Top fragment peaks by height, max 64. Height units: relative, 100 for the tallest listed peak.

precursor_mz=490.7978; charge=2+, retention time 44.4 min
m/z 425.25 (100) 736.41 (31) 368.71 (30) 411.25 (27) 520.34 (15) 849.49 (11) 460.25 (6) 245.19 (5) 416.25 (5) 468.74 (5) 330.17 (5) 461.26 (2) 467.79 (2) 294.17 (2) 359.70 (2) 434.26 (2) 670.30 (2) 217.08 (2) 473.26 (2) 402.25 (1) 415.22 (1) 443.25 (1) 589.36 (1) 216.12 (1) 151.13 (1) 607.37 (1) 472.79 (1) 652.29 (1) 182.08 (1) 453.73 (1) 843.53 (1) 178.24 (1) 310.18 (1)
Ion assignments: 245.19 -> y2 +LL; 461.26 -> y4 +SE; 843.53 -> y7 +RLI; 294.17 -> b2 +HR; 520.34 -> b4 +LI; 607.37 -> b5 +S; 736.41 -> b6 +E; 368.71 -> b6++; 849.49 -> b7 +L; 425.25 -> b7++; 443.25 -> y4-H2O; 589.36 -> b5-H2O; 359.70 -> b6-H2O++; 416.25 -> b7-H2O++; 217.08 -> internal SE; 330.17 -> internal ISE
Proposed peptide: HRLISELL
ID confidence: weak, 50%
Other contenders: HRLISEIL, weak, 50%
Leucine and isoleucine cannot be told apart here.
Neutral mass: 979.581 Da

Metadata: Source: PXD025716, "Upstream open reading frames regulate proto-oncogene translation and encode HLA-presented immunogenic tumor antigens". The biological material was derived from Homo sapiens. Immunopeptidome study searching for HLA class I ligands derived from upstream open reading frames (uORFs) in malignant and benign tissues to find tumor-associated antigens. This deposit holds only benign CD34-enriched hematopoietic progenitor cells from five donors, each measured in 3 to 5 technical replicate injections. Conditions of this sample: material: CD34-enriched hematopoietic progenitor cells from mobilized blood; clinical group: benign (no hematological malignancy); extract: HLA class I peptides (W6/32 immunoaffinity); method: nano-LC-MS/MS, Orbitrap Fusion Lumos, CID, positive. The analysis was done without digesting the sample with a protease. Spectra were acquired by CID fragmentation.